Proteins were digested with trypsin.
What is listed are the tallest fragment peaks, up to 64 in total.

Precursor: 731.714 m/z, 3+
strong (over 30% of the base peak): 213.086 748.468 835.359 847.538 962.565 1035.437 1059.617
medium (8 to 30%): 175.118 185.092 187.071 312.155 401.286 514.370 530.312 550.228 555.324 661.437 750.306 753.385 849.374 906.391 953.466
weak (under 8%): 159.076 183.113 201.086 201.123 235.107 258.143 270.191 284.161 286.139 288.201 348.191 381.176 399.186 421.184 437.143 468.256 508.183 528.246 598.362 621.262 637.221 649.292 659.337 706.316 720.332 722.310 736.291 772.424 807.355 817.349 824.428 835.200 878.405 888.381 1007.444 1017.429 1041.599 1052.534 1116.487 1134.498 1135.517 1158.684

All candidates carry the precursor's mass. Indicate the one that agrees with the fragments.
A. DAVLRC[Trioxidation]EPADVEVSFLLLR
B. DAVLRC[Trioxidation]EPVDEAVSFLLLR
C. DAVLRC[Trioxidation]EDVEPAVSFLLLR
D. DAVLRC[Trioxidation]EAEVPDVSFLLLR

It's D: DAVLRC[Trioxidation]EAEVPDVSFLLLR.

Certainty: very likely, 90%
Ions assigned: y9 (1059.62) | y6 (748.47) | y7 (847.54) | internal PD (213.09) | b9 (1035.44) | y8 (962.57) | b7 (835.36) | b8 (906.39) | y5 (661.44) | y9++ (530.31) | b5 (555.32) | internal VPD (312.16) | y1 (175.12) | y4 (514.37) | internal PD-CO (185.09) | y3 (401.29) | b2 (187.07) | internal LRC[Trioxidation]E (550.23) | b17++ (953.47) | b3 (286.14) | b6 (706.32) | b10 (1134.50) | a2 (159.08) | y2 (288.20) | b9-H2O (1017.43) | internal EA (201.09) | y10 (1158.68) | internal PDVS (399.19) | a8 (878.41) | a9 (1007.44) | internal RC[Trioxidation]E (437.14) | internal PDVSFL (659.34) | b7-H2O (817.35) | internal LRC[Trioxidation] (421.18) | internal SF (235.11) | b8-H2O (888.38) | internal RC[Trioxidation]EA (508.18) | internal SFL (348.19) | a3 (258.14) | y9-H2O (1041.60) | y2-H2O (270.19) | b10-H2O (1116.49)